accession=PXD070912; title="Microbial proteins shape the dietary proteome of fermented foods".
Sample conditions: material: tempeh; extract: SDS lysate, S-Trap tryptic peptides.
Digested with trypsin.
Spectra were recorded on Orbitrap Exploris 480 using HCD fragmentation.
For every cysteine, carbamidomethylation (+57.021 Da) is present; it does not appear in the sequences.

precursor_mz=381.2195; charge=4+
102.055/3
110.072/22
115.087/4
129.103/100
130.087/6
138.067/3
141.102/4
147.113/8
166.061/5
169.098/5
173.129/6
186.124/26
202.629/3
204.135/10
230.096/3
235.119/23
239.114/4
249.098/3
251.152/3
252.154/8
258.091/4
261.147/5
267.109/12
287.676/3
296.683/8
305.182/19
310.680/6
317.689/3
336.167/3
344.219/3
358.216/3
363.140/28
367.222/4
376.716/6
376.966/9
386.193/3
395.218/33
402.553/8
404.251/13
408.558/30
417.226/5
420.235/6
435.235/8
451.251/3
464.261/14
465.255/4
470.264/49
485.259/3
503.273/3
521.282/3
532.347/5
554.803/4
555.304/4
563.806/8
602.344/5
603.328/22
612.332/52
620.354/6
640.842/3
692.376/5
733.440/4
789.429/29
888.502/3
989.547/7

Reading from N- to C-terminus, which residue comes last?
Lysine (K).

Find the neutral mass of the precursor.
With 1.00728 as the proton mass, (m/z − 1.00728) × 4 = 1520.849 Da.

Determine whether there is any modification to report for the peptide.
No.

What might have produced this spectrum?
IGKPHTVPCKVTGK
Assignment confidence: 99%

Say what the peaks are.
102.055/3 ?
110.072/22 imm H
115.087/4 ?
129.103/100 y1-H2O
130.087/6 y1-NH3
138.067/3 ?
141.102/4 b3-H2O 2+
147.113/8 y1
166.061/5 ?
169.098/5 ?
173.129/6 ?
186.124/26 y2-H2O
202.629/3 y4 2+
204.135/10 y2
230.096/3 int PC-CO
235.119/23 int PH
239.114/4 int HT
249.098/3 ?
251.152/3 ?
252.154/8 ?
258.091/4 int PC
261.147/5 ?
267.109/12 ?
287.676/3 ?
296.683/8 ?
305.182/19 y3
310.680/6 ?
317.689/3 b6 2+
336.167/3 int PHT
344.219/3 ?
358.216/3 b7-H2O 2+
363.140/28 ?
367.222/4 b7 2+
376.716/6 precursor-H2O 4+
376.966/9 precursor-NH3 4+
386.193/3 ?
395.218/33 y7 2+
402.553/8 ?
404.251/13 y4
408.558/30 y11 3+
417.226/5 ?
420.235/6 int GKPH
435.235/8 int PHTV
451.251/3 y12 3+
464.261/14 int KPHT
465.255/4 ?
470.264/49 y13 3+
485.259/3 ?
503.273/3 ?
521.282/3 ?
532.347/5 y5
554.803/4 y10-H2O 2+
555.304/4 y10-H2O 2+ isotope
563.806/8 y10 2+
602.344/5 ?
603.328/22 y11-H2O 2+
612.332/52 y11 2+
620.354/6 ?
640.842/3 ?
692.376/5 y6
733.440/4 b7
789.429/29 y7
888.502/3 y8
989.547/7 y9

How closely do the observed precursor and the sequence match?
Compared with the calculated m/z (381.2197), the error amounts to -0.5 ppm.

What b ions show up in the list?
b6 and b7.

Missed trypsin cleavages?
missed=1; after K10.

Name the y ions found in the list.
y1, y2, y3, y4, y5, y6, y7, y8, y9, y10, y11, y12 and y13.